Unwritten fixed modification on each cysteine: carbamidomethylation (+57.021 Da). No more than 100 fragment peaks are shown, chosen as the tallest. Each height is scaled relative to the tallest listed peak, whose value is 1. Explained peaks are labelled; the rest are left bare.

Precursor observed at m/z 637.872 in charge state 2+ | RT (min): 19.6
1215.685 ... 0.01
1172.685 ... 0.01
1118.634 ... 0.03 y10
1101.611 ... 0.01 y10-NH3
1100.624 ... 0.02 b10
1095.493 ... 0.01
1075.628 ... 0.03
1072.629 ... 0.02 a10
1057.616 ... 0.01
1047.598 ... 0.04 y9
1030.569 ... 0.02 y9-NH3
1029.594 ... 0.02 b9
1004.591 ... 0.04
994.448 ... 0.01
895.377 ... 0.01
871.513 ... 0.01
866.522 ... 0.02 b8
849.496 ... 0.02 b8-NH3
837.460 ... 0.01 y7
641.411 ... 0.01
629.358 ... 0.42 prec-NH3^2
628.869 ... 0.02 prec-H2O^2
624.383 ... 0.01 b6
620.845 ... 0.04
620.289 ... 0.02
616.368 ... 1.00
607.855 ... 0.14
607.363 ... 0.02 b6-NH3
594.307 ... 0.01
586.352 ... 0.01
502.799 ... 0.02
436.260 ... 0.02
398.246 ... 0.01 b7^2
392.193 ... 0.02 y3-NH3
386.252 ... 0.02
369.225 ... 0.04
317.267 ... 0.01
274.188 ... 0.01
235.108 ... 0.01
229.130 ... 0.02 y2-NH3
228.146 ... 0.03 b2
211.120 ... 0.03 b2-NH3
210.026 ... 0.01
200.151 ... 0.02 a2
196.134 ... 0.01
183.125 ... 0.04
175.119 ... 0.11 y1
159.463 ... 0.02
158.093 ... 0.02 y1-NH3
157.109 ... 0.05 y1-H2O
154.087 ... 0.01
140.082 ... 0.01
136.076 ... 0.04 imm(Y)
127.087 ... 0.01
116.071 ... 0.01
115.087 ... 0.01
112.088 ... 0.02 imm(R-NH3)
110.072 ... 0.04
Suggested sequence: RAPLSVK(+43.01)AYAR (confidence 90%)
Calculated monoisotopic mass: 1273.7255 Da
Share of listed intensity explained: 38%
Protein match: Isocitrate dehydrogenase [NADP] (idh, A0A0S4KL79)
Organism: Candidatus Nitrospira
Measured neutral mass: 1273.729 Da

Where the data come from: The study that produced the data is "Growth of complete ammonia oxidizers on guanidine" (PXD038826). Derived from Candidatus Nitrospira inopinata. Proteomics of the comammox bacterium Nitrospira inopinata grown on guanidine or ammonium as sole substrate. The design compares protein expression between the two substrate treatments, with replicate cultures. The protease used was trypsin. Spectra were recorded on Q Exactive HF using HCD fragmentation.